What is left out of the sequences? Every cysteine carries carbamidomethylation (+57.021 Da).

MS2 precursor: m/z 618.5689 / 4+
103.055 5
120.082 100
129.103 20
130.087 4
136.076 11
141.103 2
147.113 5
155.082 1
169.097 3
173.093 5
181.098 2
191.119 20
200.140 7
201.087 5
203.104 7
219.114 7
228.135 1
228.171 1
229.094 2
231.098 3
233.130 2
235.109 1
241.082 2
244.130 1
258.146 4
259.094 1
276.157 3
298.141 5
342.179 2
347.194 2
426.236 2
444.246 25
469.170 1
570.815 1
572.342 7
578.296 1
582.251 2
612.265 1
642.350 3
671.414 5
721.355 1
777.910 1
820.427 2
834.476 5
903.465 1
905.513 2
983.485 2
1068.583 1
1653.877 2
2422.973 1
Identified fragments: 147.113 = y1, 276.157 = y2, 347.194 = y3, 444.246 = y4, 572.342 = y5, 671.414 = y6, 834.476 = y7, 905.513 = y8, 1068.583 = y9, 777.910 = y13^2, 1653.877 = y14, 219.114 = b2, 129.103 = y1-H2O, 130.087 = y1-NH3, 258.146 = y2-H2O, 426.236 = y4-H2O, 191.119 = a2, 141.103 = internal PA-CO, 169.097 = internal PA, 173.093 = internal AE-CO, 200.140 = internal NL-CO, 201.087 = internal AE, 228.135 = internal NL, 228.171 = internal VK, 229.094 = internal NN, 231.098 = internal EE-CO, 235.109 = internal YA, 241.082 = internal EE-H2O, 244.130 = internal KD, 259.094 = internal EE, 298.141 = internal PAE, 342.179 = internal NNL, 120.082 = imm. F, 136.076 = imm. Y
Matches: {"FAEENNLVKDKDYAYVKPAEK": "99%"}
Molecular formula: C112H171N27O36; Calculated monoisotopic mass: 2470.2380 Da; Share of listed intensity explained: 88%; Cleavages seen: 12 of 20; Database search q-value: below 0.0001; Stretches of unproven order: F1-A2, E3-L7, K9-D12

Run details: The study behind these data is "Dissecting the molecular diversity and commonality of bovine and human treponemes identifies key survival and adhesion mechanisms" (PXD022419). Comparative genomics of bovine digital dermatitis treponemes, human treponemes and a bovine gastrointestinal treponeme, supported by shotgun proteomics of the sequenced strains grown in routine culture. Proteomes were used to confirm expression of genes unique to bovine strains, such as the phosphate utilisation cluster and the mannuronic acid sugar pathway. Recorded for this sample: material: cell pellet. Proteins were cut into peptides with trypsin. Instrument used: Q Exactive.